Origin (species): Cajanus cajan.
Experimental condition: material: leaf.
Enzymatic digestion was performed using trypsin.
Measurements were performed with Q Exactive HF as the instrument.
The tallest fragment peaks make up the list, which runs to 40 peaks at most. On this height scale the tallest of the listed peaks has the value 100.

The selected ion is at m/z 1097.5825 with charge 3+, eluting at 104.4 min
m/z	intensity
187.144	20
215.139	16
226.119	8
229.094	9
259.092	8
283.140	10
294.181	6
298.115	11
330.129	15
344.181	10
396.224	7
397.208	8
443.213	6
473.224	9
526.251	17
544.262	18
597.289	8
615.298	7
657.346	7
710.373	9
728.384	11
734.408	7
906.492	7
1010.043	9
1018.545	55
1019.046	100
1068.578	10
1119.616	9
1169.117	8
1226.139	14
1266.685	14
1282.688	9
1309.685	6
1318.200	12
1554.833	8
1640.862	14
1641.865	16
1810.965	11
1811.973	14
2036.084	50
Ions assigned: 294.181 is y2; 734.408 is y6; 1119.616 is y9; 1266.685 is y10; 1640.862 is y14; 1810.965 is y16; 2036.084 is y18; 1018.545 is y18^2; 215.139 is b2; 344.181 is b3; 473.224 is b4; 544.262 is b5; 657.346 is b6; 728.384 is b7; 526.251 is b5-H2O; 710.373 is b7-H2O; 187.144 is a2; 226.119 is int(PQ); 229.094 is int(NN); 259.092 is int(EE); 283.140 is int(PQG); 330.129 is int(EEA); 396.224 is int(PQGL); 443.213 is int(LEEA); 1019.046 is y18^2 13C; 1641.865 is y14 13C; 1811.973 is y16 13C
Peptide: TLEEAIALNNSVPQGLSSSIFTQRPETIFK (confidence 90%)
Elemental formula: C146H236N38O48
Bond coverage: 13 of 29
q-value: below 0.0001
Protein match: aldehyde dehydrogenase (NAD(+)) (KK1_034839, A0A151RMA7)
Taxon: Cajanus cajan